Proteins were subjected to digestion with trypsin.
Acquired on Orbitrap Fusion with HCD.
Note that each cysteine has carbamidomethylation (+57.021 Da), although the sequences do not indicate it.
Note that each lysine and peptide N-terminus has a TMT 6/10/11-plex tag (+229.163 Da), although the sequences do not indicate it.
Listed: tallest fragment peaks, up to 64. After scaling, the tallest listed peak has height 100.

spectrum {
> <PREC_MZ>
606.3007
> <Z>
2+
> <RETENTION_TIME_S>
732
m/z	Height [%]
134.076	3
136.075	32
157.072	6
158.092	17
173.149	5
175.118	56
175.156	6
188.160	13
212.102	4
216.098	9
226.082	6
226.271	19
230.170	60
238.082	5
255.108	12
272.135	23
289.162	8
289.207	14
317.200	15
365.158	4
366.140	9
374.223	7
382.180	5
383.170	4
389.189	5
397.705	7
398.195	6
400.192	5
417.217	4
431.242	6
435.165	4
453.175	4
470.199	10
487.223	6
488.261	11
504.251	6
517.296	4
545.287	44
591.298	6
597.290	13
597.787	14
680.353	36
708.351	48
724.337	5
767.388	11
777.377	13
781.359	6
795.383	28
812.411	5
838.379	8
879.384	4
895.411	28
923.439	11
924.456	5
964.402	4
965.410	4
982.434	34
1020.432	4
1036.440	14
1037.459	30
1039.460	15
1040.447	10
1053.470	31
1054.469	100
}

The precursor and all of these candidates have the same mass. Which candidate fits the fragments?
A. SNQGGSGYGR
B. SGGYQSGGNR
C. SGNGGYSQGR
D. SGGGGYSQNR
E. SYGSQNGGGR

D - SGGGGYSQNR. Matched b and y ions by option: 5 for A, 9 for B, 8 for C, 16 for D and 5 for E.

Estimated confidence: 99%
Explained peaks: cleaved tag = 230.170, y1 = 175.118, b6 = 708.351, b5 = 545.287, a6 = 680.353, immonium Y = 136.075, y9 = 895.411, b7 = 795.383, y2-NH3 = 272.135, y1-NH3 = 158.092, b1 = 317.200, parent-NH3++ = 597.787, a1 = 289.207, parent-H2O++ = 597.290, b7-H2O = 777.377, b4 = 488.261, b8 = 923.439, a7 = 767.388, internal SQ = 216.098, y8 = 838.379, y2 = 289.162, b2 = 374.223, y4 = 504.251, b3 = 431.242, y4-NH3 = 487.223, y7 = 781.359, y3-NH3 = 400.192, y6 = 724.337, y7-H2O++ = 382.180, y3 = 417.217, a5 = 517.296